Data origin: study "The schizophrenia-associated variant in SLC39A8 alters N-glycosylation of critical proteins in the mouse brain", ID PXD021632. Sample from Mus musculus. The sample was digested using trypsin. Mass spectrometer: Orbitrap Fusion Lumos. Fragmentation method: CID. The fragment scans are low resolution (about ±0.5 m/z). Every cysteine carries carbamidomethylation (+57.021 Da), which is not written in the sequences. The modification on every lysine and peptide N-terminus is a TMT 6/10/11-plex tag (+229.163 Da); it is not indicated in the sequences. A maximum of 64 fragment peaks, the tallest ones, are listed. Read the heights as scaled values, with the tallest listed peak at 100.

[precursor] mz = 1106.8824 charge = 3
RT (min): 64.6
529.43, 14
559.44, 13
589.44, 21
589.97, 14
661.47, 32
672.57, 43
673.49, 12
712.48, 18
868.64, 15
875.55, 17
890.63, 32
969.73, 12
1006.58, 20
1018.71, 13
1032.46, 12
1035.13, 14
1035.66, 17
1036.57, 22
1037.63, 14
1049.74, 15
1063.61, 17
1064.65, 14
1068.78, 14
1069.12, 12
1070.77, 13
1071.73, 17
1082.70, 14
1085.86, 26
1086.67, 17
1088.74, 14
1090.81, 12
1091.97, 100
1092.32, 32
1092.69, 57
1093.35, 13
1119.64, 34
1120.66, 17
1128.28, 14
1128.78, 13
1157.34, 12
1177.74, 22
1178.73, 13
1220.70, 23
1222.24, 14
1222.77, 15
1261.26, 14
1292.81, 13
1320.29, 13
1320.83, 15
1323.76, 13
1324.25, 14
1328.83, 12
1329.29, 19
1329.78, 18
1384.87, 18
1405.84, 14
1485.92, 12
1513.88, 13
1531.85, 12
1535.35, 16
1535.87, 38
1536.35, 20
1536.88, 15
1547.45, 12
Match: ESLLPVTLQCN(deam)LTSSSHTLMYSYWTR with an M+1 precursor (65%); ESLLPVTLQ(deam)CNLTSSSHTLMYSYWTR with an M+1 precursor (10%)
Measured neutral mass: 3317.625 Da (M+1 peak)
Interpreted peaks for the leading candidate:
y5	712.48
y6	875.55
y7	1006.58
y8	1119.64
y9	1220.70
y12	1531.85
y22²⁺	1323.76
b3	559.44
b4	672.57
b6	868.64
b7	969.73
b8	1082.70
b11	1485.92
b17²⁺	1049.74
b20²⁺	1222.24
b4 13C	673.49
y8 13C	1120.66